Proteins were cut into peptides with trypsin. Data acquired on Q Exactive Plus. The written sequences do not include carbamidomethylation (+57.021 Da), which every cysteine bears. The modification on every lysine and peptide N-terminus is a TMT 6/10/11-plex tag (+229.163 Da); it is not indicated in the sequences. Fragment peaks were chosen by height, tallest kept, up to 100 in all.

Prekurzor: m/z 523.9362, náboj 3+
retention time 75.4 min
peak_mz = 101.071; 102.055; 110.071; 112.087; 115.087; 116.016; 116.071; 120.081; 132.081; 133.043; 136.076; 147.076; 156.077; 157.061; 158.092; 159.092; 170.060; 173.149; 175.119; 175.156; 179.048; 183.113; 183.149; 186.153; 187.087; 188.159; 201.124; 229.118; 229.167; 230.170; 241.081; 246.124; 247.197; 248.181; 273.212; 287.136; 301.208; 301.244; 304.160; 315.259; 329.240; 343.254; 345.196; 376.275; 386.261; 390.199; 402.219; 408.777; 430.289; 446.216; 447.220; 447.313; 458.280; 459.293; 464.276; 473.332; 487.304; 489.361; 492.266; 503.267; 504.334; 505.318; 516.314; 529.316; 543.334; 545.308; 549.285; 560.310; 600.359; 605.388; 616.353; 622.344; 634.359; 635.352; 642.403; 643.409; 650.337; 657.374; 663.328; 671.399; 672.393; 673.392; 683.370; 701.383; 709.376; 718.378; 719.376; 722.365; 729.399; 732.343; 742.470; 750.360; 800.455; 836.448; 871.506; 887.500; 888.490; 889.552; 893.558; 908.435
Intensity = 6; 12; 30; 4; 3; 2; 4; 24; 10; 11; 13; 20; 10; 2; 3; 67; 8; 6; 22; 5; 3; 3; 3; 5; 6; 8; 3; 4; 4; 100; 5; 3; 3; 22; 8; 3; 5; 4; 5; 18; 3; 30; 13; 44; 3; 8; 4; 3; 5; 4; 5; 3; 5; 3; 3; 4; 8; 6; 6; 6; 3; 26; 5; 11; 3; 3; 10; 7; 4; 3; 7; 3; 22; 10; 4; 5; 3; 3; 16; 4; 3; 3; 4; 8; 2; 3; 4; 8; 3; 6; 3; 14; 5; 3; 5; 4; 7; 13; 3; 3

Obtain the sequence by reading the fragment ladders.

Precursor at m/z 523.9362 and 3+, hence neutral mass 1568.787 Da.

y ladder, starting at 19.018 for water plus a proton, read from the C-terminus:
y1 376.275: +357.257 = K(+229.16)
y2 505.318: +129.043 = E
y3 634.359: +129.041 = E
Taking the last y ion from MH+ leaves 935.44 = unidentified residues

Reading the b ions from the N-terminus, with a proton (1.007) as the start:
b1 345.196: +344.189 = D with the terminal +229.16
b2 492.266: +147.070 = F
b3 549.285: +57.019 = G
b4 663.328: +114.043 = N
b5 750.360: +87.032 = S

From b 750.360, y 634.359 and the neutral mass: 186.08 = W

The peptide DFGNSWEEK is the match, with a theoretical mass of 1568.788 Da.

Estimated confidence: 99%
Peaks accounted for:
m/z 230.170: whole tag
m/z 159.092: immonium W
m/z 376.275: y1
m/z 505.318: y2
m/z 120.081: immonium F
m/z 634.359: y3
m/z 663.328: b4
m/z 750.360: b5
m/z 345.196: b1
m/z 102.055: immonium E
m/z 549.285: b3
m/z 722.365: a5
m/z 487.304: y2-H2O
m/z 616.353: y3-H2O
m/z 732.343: b5-H2O
m/z 492.266: b2